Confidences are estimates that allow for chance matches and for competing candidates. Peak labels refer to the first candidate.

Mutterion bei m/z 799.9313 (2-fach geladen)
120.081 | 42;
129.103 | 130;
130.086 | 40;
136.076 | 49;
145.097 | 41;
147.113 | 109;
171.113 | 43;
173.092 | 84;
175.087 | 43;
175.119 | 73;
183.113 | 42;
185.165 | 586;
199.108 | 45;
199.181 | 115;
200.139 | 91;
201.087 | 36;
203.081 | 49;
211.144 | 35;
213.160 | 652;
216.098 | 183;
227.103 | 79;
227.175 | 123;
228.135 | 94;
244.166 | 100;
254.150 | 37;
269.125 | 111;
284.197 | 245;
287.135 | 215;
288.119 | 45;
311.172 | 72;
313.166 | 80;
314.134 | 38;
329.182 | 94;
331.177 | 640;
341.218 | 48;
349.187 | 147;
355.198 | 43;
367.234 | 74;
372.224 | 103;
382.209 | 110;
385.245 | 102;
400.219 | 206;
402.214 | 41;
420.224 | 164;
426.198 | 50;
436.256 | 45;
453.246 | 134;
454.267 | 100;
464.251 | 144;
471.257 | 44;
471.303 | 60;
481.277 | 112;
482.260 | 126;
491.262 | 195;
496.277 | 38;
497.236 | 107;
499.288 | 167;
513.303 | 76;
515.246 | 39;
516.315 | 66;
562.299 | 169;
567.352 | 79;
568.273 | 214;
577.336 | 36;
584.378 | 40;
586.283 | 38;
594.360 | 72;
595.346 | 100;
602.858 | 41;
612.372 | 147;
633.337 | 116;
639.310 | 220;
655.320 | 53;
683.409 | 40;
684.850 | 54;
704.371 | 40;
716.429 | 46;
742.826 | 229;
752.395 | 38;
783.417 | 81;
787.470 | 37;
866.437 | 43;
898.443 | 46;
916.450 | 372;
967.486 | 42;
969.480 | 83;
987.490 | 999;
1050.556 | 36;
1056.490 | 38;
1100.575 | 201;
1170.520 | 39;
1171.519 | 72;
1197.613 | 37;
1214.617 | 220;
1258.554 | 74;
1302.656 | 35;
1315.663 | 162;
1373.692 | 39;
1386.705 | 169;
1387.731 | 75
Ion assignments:
| m/z | ion |
|---|---|
| 147.113 | y1 +K |
| 349.187 | y2 +W[Oxidation] |
| 420.224 | y3 +A |
| 491.262 | y4 +A |
| 562.299 | y5 +A |
| 633.337 | y6 +A |
| 704.371 | y7 +A |
| 916.450 | y9 +DP |
| 987.490 | y10 +A |
| 1100.575 | y11 +I |
| 1214.617 | y12 +N |
| 1315.663 | y13 +T |
| 1386.705 | y14 +A |
| 213.160 | b2 +LV |
| 284.197 | b3 +A |
| 385.245 | b4 +T |
| 499.288 | b5 +N |
| 612.372 | b6 +I |
| 683.409 | b7 +A |
| 129.103 | y1-H2O |
| 130.086 | y1-NH3 |
| 331.177 | y2-H2O |
| 402.214 | y3-H2O |
| 898.443 | y9-H2O |
| 969.480 | y10-H2O |
| 684.850 | y14-H2O^2+ |
| 367.234 | b4-H2O |
| 481.277 | b5-H2O |
| 482.260 | b5-NH3 |
| 594.360 | b6-H2O |
| 595.346 | b6-NH3 |
| 185.165 | a2 |
| 584.378 | a6 |
| 145.097 | internal-AT-CO |
| 171.113 | internal-VA |
| 173.092 | internal-AT |
| 200.139 | internal-NI-CO |
| 216.098 | internal-TN |
| 228.135 | internal-NI |
| 269.125 | internal-ATN-H2O |
| 287.135 | internal-ATN |
| 311.172 | internal-PAAA |
| 329.182 | internal-TNI |
| 382.209 | internal-PAAAA |
| 400.219 | internal-ATNI |
| 453.246 | internal-PAAAAA |
Hits:
1. LVATNIADPAAAAAW[Oxidation]K - fairly confident, 90%
Molecular formula: C72H115N19O22 | Mass error: +1.0 ppm | Intensity explained: 69% | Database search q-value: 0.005 | Protein match: Vinculin (Vinc, O46037)

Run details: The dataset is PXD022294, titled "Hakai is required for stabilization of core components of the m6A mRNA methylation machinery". The sample material stems from Drosophila melanogaster. Conditions of this sample: strain: S2R+; material: cells; genotype: control knockdown (lacZ dsRNA). Peptides were produced with trypsin as the protease. Fragmentation was carried out by HCD, with Q Exactive Plus as the instrument.